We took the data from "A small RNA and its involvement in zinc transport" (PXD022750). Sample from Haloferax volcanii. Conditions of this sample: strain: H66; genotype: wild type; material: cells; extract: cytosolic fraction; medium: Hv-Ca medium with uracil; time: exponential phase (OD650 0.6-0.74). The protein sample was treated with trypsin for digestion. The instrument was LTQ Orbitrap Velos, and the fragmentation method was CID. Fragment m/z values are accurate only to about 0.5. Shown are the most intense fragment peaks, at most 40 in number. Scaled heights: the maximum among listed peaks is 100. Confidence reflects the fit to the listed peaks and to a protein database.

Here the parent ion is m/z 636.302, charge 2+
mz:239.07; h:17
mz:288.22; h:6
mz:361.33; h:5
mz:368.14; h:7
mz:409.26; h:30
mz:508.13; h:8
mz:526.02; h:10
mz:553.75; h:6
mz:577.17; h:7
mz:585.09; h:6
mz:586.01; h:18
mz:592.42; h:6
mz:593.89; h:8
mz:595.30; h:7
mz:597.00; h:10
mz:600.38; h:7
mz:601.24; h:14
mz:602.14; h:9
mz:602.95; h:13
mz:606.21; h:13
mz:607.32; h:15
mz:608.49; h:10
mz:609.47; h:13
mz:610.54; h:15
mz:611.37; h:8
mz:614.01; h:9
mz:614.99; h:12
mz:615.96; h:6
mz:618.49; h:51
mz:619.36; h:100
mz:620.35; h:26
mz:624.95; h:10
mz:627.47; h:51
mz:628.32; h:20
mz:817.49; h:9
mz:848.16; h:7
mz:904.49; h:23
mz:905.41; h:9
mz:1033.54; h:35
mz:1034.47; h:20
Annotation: b2+ 239.07 | y3+ 361.33 | b3+ 368.14 | y8++ 409.26 | y11++ 586.01 | precursor-H2O++ 627.47 | y8+ 817.49 | y9+ 904.49 | y9+ isotope 905.41 | y10+ 1033.54 | y10+ isotope 1034.47
Top candidate: THESGSQIAADR
Posterior probability: 80%
Measured neutral mass: 1270.589 Da